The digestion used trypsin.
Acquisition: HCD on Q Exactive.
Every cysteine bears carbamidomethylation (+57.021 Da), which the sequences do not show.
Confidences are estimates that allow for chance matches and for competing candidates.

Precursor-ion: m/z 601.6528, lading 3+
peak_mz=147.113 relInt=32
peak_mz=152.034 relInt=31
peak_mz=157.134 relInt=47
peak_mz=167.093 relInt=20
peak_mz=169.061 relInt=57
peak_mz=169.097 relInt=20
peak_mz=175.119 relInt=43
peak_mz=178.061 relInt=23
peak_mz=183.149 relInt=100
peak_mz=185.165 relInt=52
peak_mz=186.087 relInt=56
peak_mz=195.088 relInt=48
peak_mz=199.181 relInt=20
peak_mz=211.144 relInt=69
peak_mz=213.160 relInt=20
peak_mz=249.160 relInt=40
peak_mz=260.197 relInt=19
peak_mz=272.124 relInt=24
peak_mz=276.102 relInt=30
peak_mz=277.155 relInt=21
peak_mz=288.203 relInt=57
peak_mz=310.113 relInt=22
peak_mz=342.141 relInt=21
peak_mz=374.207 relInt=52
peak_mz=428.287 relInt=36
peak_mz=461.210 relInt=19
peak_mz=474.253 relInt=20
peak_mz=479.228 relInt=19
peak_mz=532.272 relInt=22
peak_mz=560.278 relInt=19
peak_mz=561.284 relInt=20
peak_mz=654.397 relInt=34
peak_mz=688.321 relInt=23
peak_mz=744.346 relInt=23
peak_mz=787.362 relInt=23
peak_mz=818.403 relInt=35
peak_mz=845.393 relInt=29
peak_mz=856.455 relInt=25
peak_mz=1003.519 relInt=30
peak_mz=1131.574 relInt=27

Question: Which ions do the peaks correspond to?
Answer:
m/z 147.113: y1 +K
m/z 260.197: y2 +L
m/z 654.397: y5 +HKE
m/z 856.455: y7 +SN(deam)
m/z 1003.519: y8 +F
m/z 1131.574: y9 +Q
m/z 186.087: b2 +GQ
m/z 169.061: b2-NH3
m/z 374.207: int PIY

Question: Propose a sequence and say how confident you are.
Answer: {"GQPIYIQFSN(deam)HKELK": "fairly high, 95%"}

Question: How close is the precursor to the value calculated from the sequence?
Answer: Referenced to the computed m/z of 601.6527, the error is +0.2 ppm.

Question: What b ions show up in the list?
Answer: b2.

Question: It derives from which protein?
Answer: Polypyrimidine tract-binding protein 1 (Ptbp1, Q00438), residues 122 to 136.